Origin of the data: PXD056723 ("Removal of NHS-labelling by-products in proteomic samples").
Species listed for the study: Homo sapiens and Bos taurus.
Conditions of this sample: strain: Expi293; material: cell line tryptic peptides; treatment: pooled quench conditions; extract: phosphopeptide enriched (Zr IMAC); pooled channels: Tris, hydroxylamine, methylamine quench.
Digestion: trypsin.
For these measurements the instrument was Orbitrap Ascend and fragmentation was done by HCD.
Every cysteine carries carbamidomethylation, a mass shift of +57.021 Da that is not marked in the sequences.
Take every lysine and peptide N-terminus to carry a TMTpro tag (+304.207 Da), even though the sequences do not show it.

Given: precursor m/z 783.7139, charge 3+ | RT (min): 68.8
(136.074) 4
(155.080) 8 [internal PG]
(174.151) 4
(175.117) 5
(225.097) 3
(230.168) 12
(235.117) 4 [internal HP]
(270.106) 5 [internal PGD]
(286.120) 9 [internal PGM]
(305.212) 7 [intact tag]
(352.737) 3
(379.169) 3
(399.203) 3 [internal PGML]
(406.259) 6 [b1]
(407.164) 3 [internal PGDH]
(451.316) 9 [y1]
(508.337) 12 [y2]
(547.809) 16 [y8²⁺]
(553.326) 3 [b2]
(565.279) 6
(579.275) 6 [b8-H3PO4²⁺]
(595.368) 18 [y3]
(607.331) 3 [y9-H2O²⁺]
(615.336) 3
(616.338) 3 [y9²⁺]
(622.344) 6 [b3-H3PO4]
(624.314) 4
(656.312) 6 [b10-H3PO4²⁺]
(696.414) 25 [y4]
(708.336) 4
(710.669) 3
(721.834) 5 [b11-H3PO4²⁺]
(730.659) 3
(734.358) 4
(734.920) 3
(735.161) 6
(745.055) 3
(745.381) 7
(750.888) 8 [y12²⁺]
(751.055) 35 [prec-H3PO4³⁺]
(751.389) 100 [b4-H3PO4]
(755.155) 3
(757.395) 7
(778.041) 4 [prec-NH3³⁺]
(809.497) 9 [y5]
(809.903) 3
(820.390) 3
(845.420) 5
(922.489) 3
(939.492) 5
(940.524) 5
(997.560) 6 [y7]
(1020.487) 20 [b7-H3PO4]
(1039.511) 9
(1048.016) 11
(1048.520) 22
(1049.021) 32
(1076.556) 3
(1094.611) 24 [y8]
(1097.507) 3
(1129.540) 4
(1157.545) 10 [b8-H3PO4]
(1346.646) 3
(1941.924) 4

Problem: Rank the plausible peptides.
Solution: TFS[+79.9663]EPGDHPGMLTSGK
Certainty: near certain, 99%

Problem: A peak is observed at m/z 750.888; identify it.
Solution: That peak, m/z 750.888, is y12²⁺: the last 12 residues (PGDHPGMLTSGK), charge 2+.

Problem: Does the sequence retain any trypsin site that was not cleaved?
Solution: Count: 0.

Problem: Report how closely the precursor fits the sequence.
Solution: The calculated m/z equals 783.7196; accordingly, the error equals -7.2 ppm.

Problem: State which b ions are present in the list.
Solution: b1 and b2.